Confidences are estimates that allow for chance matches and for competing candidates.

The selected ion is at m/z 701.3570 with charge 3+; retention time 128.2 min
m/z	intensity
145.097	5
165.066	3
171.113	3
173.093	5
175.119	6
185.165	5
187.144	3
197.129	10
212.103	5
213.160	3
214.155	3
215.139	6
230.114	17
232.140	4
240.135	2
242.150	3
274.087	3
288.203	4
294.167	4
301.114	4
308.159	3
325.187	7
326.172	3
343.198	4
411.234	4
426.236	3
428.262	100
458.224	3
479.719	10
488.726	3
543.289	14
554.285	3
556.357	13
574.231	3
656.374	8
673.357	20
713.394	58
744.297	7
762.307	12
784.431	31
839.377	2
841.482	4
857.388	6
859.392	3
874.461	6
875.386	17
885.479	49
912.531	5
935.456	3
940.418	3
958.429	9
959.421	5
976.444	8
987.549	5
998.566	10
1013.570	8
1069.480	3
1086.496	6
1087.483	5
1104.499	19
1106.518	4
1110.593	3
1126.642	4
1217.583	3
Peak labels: 145.097 int(TA-28), 171.113 b1, 173.093 int(TA), 175.119 y1, 187.144 int(TL-28), 197.129 int(PV), 212.103 int(TQ-18), 214.155 a2, 215.139 int(TL), 230.114 int(TQ), 232.140 y2, 242.150 b2, 325.187 int(LTQ-18), 326.172 int(LDP), 343.198 int(LTQ), 411.234 y4-17, 428.262 y4, 479.719 b9-18^2+, 488.726 b9^2+, 543.289 y5, 574.231 b5, 656.374 y6, 713.394 y7, 744.297 b7-18, 762.307 b7, 784.431 y8, 857.388 b8-18, 875.386 b8, 885.479 y9, 958.429 b9-18, 959.421 b9-17, 976.444 b9, 998.566 y10, 1086.496 b10-18, 1087.483 b10-17, 1104.499 b10, 1217.583 b11
Peptide: (ac)-KAC(cam)GDSTLTQITAGLDPVGR
Confidence: 90%
Molecular formula: C87H148N26O32S | Theoretical neutral mass: 2101.0474 Da | Precursor error: +0.9 ppm | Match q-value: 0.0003

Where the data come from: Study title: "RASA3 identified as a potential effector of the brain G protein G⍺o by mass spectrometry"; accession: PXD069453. The specimen is from Mus musculus. The sample: material: whole brain lysate immunoprecipitate; treatment: anti-Gαo IP, GDP; dose: 100 µM nucleotide; extract: gel plug in-gel tryptic digest. Digestion protease: trypsin. Recorded on Q Exactive Plus.